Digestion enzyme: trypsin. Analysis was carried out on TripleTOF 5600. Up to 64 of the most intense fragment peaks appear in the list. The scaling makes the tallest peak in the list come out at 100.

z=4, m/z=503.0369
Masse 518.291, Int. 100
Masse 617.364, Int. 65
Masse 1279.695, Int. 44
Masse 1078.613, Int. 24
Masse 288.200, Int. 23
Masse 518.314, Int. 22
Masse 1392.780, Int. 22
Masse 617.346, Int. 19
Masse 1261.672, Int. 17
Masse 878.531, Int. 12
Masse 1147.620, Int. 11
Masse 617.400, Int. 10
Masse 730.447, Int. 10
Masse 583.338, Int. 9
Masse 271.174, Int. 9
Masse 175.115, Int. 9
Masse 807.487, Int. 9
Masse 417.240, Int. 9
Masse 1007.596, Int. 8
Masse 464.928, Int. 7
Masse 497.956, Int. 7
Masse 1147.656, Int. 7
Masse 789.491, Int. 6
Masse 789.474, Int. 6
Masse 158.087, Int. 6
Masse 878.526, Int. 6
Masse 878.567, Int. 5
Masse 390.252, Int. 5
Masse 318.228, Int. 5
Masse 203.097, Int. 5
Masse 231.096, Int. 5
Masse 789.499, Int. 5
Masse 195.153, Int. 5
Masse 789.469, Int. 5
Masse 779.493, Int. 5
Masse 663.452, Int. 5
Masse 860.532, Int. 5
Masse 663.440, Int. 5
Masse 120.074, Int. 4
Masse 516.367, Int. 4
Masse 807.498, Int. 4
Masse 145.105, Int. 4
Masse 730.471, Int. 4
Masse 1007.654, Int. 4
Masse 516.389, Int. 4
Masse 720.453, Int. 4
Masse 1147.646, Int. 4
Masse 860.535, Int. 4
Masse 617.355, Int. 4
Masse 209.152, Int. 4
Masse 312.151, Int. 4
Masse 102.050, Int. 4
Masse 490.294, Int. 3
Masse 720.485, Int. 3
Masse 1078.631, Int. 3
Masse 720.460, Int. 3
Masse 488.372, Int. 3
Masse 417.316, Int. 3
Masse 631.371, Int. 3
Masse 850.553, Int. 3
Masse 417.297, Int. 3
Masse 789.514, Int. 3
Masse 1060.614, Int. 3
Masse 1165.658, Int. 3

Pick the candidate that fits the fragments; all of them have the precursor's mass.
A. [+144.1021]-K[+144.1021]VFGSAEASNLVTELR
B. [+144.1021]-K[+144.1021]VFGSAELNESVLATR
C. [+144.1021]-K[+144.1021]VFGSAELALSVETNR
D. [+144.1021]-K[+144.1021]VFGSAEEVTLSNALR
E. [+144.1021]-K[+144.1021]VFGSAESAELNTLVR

Answer: A
Count of matched b and y ions: 15 for A, 6 for B, 6 for C, 7 for D and 7 for E.

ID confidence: 99%
Fragment ions: {"y4": 518.291, "y5": 617.364, "b10": 1279.695, "b8": 1078.613, "y2": 288.200, "b11": 1392.780, "b10-H2O": 1261.672, "b6": 878.531, "y6": 730.447, "y2-NH3": 271.174, "y3": 417.240, "b7": 1007.596, "b5-H2O": 789.491, "int(TE)": 231.096, "b6-H2O": 860.532, "b3": 663.440, "b2": 516.367, "b5": 807.498, "b9-H2O": 1147.646, "b4": 720.460, "a2": 488.372, "b8-H2O": 1060.614, "b9": 1165.658}